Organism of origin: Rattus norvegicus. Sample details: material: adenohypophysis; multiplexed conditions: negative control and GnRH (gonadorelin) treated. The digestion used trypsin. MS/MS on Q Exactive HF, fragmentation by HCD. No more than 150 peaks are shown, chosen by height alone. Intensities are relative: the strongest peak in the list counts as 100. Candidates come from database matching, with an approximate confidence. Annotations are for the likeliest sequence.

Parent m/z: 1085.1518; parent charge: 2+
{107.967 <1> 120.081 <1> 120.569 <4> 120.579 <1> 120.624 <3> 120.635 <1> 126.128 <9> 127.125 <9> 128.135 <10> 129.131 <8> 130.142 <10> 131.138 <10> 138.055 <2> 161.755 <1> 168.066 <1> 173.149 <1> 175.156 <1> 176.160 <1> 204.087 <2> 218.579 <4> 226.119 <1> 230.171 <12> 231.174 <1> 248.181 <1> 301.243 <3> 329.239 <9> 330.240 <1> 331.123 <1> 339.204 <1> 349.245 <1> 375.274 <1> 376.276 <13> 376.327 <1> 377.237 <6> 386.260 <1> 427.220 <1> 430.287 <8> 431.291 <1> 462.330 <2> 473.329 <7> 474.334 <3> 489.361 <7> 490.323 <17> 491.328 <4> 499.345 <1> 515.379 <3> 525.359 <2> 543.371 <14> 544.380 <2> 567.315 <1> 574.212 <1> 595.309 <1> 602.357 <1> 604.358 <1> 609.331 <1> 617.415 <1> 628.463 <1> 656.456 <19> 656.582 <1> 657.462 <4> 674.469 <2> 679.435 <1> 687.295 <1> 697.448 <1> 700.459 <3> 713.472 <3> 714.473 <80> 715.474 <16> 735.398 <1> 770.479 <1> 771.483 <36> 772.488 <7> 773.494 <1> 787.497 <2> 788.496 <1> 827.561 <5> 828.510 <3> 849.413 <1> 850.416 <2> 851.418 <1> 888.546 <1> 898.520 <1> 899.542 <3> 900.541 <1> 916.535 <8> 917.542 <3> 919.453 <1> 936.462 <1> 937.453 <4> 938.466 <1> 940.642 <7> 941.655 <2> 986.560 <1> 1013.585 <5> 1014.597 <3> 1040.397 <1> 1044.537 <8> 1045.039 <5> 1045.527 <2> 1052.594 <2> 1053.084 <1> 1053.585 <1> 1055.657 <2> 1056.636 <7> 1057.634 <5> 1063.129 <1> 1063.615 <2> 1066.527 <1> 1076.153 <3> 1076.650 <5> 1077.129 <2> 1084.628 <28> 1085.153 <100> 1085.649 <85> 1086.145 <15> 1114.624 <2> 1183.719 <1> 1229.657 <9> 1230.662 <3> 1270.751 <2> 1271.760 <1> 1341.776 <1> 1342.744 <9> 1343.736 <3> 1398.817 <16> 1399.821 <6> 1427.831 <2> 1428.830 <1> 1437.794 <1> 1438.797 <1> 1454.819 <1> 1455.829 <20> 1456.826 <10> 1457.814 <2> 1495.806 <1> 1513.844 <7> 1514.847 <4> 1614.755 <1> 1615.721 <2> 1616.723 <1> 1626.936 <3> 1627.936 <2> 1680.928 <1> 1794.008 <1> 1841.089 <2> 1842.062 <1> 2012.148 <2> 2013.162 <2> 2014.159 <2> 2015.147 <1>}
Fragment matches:
- y1, 376.276
- y2, 489.361
- y3, 617.415
- y4, 714.473
- y5, 827.561
- y6, 940.642
- y7, 1055.657
- y8, 1183.719
- y9, 1270.751
- y11, 1398.817
- y12, 1513.844
- y13, 1626.936
- b1, 329.239
- b2, 430.287
- b3, 543.371
- b4, 656.456
- b5, 771.483
- b6, 828.510
- b7, 899.542
- b9, 1114.624
- b10, 1229.657
- b11, 1342.744
- b12, 1455.829
- b14, 1680.928
- b15, 1794.008
- y4-17, 697.448
- b3-18, 525.359
- a1, 301.243
- a3, 515.379
- a4, 628.463
- a12, 1427.831
- prec-18^2+, 1076.153
- prec^2+, 1085.153
- int. PQ, 226.119
- int. SQD, 331.123
- int. IPQ, 339.204
- intact tag, 230.171
- reporter, 126.128
- reporter, 127.125
- reporter, 128.135
- reporter, 129.131
- reporter, 130.142
- reporter, 131.138
- intact tag isotope, 231.174
- b1 isotope, 330.240
- b2 isotope, 431.291
- b3 isotope, 544.380
- b4 isotope, 657.462
- y4 isotope, 715.474
- b5 isotope, 772.488
- b5 2nd isotope, 773.494
- b7 isotope, 900.541
- prec-18^2+ isotope, 1076.650
- prec^2+ isotope, 1085.649
- prec^2+ 2nd isotope, 1086.145
- b10 isotope, 1230.662
- y9 isotope, 1271.760
- b11 isotope, 1343.736
- y11 isotope, 1399.821
- a12 isotope, 1428.830
- b12 isotope, 1456.826
- y12 isotope, 1514.847
- y13 isotope, 1627.936
Possible sequences:
  [+229.1629]-VTILN[+0.9840]GASQDLIPQLK[+229.1629] | 99%
Modified residues: a TMT 6/10/11-plex tag on the N-terminus, deamidation on N5 and a TMT 6/10/11-plex tag on K16 | Formula: C92[13C]8H171N21[15N]2O29 | Monoisotopic mass: 2168.2822 Da | Error: +3.1 ppm | Bonds covered: 15 of 15 | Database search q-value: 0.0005 | Organism: Rattus norvegicus | Order not fixed by the main ion series: none